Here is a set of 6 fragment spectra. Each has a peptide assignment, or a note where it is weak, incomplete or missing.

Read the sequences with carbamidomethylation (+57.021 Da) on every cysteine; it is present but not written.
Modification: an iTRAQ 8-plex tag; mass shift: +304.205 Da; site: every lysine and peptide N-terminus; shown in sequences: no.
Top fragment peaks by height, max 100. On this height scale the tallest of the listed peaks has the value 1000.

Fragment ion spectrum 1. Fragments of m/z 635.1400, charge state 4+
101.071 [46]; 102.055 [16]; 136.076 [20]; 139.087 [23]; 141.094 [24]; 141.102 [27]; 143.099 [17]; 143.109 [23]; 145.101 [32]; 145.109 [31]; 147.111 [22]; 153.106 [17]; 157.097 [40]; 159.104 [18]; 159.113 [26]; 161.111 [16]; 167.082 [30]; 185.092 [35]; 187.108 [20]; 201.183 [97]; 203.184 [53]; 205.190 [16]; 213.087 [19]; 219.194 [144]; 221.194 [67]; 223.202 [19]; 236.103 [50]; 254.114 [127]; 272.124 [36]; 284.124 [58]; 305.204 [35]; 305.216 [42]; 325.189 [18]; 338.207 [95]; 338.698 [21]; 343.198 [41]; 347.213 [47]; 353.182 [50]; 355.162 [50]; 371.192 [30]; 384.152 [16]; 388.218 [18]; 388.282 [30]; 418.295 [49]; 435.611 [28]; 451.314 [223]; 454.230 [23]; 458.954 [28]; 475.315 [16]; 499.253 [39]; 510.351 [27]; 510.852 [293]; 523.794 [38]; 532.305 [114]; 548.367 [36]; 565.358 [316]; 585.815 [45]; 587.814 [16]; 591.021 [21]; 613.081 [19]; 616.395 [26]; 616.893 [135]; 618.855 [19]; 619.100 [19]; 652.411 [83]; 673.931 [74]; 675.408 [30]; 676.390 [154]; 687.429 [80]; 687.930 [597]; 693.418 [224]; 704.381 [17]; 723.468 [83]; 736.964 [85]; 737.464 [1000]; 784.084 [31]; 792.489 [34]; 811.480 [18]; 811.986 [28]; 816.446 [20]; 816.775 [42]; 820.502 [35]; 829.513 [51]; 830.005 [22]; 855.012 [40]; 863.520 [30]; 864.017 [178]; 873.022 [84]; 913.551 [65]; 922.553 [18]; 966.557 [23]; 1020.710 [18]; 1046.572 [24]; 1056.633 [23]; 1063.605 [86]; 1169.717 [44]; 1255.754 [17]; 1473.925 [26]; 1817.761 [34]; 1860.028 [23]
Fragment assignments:
451.31	y1 +K
565.36	y2 +N
693.42	y3 +Q
347.21	y3²⁺
792.49	y4 +V
966.56	y6 +SS
1063.61	y7 +P
532.31	y7²⁺
418.30	b1 +L
475.32	b2 +G
1020.71	b4 +LK
510.85	b4²⁺
616.89	b6²⁺ +PD
652.41	b7²⁺ +A
687.93	b8²⁺ +A
1473.93	b9 +V
737.46	b9²⁺
829.51	b11²⁺ +PS
873.02	b12²⁺ +S
922.55	b13²⁺ +V
675.41	y3-H2O
676.39	y3-NH3
338.70	y3-NH3²⁺
1046.57	y7-NH3
523.79	y7-NH3²⁺
820.50	b11-H2O²⁺
864.02	b12-H2O²⁺
913.55	b13-H2O²⁺
157.10	int. PS-CO
159.11	int. SV-CO
167.08	int. PS-H2O
185.09	int. PS
187.11	int. SV
213.09	int. PD
254.11	int. PSS-H2O
272.12	int. PSS
284.12	int. PDA
355.16	int. PDAA
371.19	int. VPSS
454.23	int. PDAAV
499.25	int. PSSVQ
101.07	immonium Q
305.22	whole tag
830.01	b11²⁺ iso1
Suggested sequence: LGLKPDAAVPSSVQNK isolated at M+1
Reliability: very high
Chemical formula: C92[13C]21H194N29[15N]3O32 | Theoretical neutral mass: 2535.5153 Da | Matched intensity: 70%

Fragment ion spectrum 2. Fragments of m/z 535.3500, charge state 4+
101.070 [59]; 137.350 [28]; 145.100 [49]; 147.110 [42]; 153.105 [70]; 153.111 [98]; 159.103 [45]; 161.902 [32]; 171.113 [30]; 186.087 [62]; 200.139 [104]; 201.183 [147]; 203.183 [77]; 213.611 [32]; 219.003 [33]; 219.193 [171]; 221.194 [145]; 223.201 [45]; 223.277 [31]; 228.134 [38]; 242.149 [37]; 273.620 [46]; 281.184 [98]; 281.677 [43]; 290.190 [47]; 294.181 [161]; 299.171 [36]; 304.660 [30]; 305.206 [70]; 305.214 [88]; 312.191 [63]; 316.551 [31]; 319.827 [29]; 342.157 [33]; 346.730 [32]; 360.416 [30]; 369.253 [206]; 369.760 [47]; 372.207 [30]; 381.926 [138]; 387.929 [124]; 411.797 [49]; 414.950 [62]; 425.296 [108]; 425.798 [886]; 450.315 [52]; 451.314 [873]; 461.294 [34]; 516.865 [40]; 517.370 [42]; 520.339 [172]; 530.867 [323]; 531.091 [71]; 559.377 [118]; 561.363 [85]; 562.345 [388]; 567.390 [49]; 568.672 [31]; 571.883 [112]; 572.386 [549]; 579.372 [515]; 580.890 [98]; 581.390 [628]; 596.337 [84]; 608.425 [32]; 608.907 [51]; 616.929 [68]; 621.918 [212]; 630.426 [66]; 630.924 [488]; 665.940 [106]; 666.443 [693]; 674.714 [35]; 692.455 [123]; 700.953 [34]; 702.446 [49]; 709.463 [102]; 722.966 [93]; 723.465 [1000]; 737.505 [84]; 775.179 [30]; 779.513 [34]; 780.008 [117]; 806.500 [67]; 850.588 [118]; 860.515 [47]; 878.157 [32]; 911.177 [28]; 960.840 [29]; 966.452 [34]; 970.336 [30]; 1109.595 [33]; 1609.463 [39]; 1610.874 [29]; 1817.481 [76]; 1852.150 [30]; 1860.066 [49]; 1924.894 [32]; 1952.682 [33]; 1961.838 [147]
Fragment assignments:
451.31	y1 +K
579.37	y2 +Q
290.19	y2²⁺
692.46	y3 +L
346.73	y3²⁺
806.50	y4 +N
737.51	b1 +K
369.25	b1²⁺
850.59	b2 +I
425.80	b2²⁺
530.87	b4²⁺ +PL
581.39	b5²⁺ +T
630.92	b6²⁺ +V
666.44	b7²⁺ +A
723.47	b8²⁺ +N
780.01	b9²⁺ +L
561.36	y2-H2O
562.35	y2-NH3
281.68	y2-NH3²⁺
860.52	y5-NH3
572.39	b5-H2O²⁺
621.92	b6-H2O²⁺
171.11	int. VA
186.09	int. AN
200.14	int. NL-CO
228.13	int. NL
242.15	int. LQ
294.18	int. PLT-H2O
299.17	int. ANL
312.19	int. PLT
596.34	int. PLTVAN
101.07	immonium Q
305.21	whole tag
369.76	b1²⁺ iso1
Suggested sequence: KIPLTVANLQK isolated at M+1
Reliability: very high
Chemical formula: C77[13C]21H173N24[15N]3O24 | Theoretical neutral mass: 2136.3762 Da | Matched intensity: 67%

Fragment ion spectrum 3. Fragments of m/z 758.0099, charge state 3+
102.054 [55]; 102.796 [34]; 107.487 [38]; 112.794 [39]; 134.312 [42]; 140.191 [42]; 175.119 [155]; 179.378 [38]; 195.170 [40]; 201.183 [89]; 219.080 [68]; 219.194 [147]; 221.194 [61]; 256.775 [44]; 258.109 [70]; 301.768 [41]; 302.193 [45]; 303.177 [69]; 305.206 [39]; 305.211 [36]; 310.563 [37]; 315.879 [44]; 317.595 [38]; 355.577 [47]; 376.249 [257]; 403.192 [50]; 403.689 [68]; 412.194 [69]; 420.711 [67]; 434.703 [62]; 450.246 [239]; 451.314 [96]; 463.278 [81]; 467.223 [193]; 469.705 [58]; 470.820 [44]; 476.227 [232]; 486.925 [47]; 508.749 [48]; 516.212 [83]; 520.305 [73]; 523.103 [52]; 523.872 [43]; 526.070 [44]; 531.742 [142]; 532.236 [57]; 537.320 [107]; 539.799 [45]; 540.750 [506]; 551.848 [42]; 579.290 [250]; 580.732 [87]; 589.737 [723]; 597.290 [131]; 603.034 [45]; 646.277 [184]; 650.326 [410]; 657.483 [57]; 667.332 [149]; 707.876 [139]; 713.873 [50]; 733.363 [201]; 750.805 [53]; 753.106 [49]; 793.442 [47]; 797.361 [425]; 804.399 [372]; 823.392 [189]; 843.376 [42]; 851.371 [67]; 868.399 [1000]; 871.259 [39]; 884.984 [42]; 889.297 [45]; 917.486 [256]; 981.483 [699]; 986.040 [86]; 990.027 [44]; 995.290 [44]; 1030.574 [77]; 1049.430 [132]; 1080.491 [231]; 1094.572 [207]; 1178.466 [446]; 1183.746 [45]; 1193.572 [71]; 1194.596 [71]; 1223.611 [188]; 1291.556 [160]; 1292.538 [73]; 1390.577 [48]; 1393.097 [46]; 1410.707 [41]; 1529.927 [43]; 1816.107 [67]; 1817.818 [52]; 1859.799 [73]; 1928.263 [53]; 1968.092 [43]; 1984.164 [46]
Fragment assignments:
175.12	y1 +R
303.18	y2 +Q
450.25	y3 +F
579.29	y4 +E
650.33	y5 +A
797.36	y6 +M[+15.9949]
868.40	y7 +A
434.70	y7²⁺
981.48	y8 +L
1094.57	y9 +L
1223.61	y10 +E
376.25	b1 +A
463.28	b2 +S
520.31	b3 +G
1049.43	b7
1178.47	b8 +E
1291.56	b9 +L
733.36	y6-CH4SO
804.40	y7-CH4SO
851.37	y7-NH3
917.49	y8-CH4SO
1030.57	y9-CH4SO
823.39	b6-H3PO4
1080.49	b8-H3PO4
1193.57	b9-H3PO4
219.08	int. AM[+15.9949]
258.11	int. QE
102.05	immonium E
305.21	whole tag
1292.54	b9 iso1
Suggested sequence: ASGM[+15.9949]S[+79.9663]SQELLAM[+15.9949]AEFQR
Reliability: moderate
Could also be: ASGM[+15.9949]SS[+79.9663]QELLAM[+15.9949]AEFQR - very low
Same sequence; the site is what is uncertain.

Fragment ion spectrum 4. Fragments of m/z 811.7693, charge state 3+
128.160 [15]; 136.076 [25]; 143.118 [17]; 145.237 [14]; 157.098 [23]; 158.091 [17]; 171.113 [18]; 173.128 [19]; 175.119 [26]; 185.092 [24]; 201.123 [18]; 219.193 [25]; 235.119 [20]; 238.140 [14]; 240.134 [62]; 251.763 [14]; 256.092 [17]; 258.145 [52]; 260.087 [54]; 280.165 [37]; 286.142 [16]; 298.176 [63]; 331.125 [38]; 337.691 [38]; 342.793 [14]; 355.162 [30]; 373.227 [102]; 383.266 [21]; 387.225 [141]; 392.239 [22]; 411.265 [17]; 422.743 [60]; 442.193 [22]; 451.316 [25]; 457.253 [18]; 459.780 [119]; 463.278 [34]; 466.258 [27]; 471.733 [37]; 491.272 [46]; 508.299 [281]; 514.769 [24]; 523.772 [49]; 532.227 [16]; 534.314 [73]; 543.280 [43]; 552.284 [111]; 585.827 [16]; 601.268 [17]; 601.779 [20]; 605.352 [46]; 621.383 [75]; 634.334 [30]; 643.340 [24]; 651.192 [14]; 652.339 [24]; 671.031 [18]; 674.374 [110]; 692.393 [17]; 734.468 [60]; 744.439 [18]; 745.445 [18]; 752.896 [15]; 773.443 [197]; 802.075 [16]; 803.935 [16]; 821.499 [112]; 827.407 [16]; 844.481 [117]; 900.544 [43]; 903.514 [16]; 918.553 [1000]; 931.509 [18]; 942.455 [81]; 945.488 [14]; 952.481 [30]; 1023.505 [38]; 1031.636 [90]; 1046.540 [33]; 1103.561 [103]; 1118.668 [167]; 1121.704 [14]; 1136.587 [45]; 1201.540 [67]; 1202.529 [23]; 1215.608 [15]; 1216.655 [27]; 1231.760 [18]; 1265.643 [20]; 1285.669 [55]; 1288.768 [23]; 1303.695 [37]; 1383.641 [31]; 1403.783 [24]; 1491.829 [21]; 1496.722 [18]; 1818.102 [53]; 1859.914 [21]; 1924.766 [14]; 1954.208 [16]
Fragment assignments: none made
Suggested sequence: unidentified

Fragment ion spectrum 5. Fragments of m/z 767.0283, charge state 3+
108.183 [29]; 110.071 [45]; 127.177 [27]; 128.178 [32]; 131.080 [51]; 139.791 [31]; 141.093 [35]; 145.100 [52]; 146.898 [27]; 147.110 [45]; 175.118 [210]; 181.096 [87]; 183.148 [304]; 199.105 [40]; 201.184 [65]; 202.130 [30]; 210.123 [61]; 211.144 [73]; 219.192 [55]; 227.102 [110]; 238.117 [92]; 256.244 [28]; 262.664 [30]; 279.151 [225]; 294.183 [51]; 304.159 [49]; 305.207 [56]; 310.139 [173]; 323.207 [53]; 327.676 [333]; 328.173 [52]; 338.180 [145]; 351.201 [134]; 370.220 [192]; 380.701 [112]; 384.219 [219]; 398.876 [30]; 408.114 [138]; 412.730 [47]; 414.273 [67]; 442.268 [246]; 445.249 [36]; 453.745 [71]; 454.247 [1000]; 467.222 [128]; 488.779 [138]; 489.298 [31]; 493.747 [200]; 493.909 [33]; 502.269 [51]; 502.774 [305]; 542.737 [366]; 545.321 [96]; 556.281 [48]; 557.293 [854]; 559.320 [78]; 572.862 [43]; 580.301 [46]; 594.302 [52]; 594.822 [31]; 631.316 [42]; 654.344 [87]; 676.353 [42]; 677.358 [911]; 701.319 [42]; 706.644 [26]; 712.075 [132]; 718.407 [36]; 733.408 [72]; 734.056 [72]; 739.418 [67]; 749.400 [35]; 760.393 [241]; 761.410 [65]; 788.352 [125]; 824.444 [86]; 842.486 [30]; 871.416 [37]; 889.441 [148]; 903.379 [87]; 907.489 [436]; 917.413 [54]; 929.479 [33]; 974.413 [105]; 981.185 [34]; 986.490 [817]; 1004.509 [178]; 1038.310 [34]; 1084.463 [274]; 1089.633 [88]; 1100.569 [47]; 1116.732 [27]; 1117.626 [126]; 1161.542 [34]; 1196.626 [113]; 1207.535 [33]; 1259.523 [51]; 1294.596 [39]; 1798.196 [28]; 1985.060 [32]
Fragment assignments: none made
Suggested sequence: none found

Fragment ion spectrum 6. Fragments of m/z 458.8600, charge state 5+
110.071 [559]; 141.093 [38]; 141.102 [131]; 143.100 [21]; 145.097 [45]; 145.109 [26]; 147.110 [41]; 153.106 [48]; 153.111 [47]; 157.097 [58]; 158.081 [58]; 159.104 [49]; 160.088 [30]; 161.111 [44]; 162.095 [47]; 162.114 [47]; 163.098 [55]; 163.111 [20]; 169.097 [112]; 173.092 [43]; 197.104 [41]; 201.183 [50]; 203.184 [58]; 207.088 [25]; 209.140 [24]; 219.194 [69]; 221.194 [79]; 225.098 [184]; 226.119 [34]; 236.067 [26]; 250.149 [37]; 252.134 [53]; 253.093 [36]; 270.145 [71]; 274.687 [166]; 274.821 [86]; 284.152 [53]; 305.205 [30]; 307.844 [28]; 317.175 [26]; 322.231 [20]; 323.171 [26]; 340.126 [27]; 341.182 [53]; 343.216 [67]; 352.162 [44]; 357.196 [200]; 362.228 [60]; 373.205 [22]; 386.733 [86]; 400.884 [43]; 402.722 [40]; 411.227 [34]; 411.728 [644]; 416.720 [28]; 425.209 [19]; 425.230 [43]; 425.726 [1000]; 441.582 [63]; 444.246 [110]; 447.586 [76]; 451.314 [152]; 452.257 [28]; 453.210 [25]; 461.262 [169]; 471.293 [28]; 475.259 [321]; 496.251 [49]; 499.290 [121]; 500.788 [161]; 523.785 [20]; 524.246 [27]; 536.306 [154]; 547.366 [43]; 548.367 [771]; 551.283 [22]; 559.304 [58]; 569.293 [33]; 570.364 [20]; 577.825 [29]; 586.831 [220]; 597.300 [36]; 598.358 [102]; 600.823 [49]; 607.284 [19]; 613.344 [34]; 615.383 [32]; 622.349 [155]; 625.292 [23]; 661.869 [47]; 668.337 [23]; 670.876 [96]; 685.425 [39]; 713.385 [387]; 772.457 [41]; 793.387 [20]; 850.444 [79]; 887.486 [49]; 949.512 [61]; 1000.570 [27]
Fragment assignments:
451.31	y1 +K
548.37	y2 +P
274.69	y2²⁺
685.43	y3 +H
343.22	y3²⁺
772.46	y4 +S
386.73	y4²⁺
887.49	y5 +D
444.25	y5²⁺
1000.57	y6 +L
500.79	y6²⁺
536.31	y7²⁺ +A
586.83	y8²⁺ +T
622.35	y9²⁺ +A
670.88	y10²⁺ +P
447.59	y10³⁺
362.23	b1 +G
499.29	b2 +H
250.15	b2²⁺
598.36	b3 +V
713.39	b4 +D
357.20	b4²⁺
850.44	b5 +H
425.73	b5²⁺
284.15	b5³⁺
949.51	b6 +V
475.26	b6²⁺
317.18	b6³⁺
523.79	b7²⁺ +P
559.30	b8²⁺ +A
373.21	b8³⁺
577.83	y8-H2O²⁺
613.34	y9-H2O²⁺
661.87	y10-H2O²⁺
416.72	b5-H2O²⁺
600.82	b9-H2O²⁺
471.29	a2
570.36	a3
141.10	int. PA-CO
145.10	int. AT-CO
169.10	int. PA
173.09	int. AT
197.10	int. SH-CO
207.09	int. SH-H2O
225.10	int. SH
252.13	int. PAT-H2O
253.09	int. DH
270.15	int. PAT
340.13	int. DSH
341.18	int. PATA
352.16	int. HVD
453.21	int. LDSH
569.29	int. PATALD
110.07	immonium H
Suggested sequence: GHVDHVPATALDSHPK isolated at M+1
Reliability: very high
Chemical formula: C87[13C]14H161N29[15N]2O29 | Theoretical neutral mass: 2288.2487 Da | Matched intensity: 72%

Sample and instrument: Sample species: Phaeodactylum tricornutum. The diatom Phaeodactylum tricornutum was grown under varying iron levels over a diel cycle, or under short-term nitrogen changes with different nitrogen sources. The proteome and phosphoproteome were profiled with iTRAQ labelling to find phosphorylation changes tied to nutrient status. Instrument = LTQ Orbitrap Velos.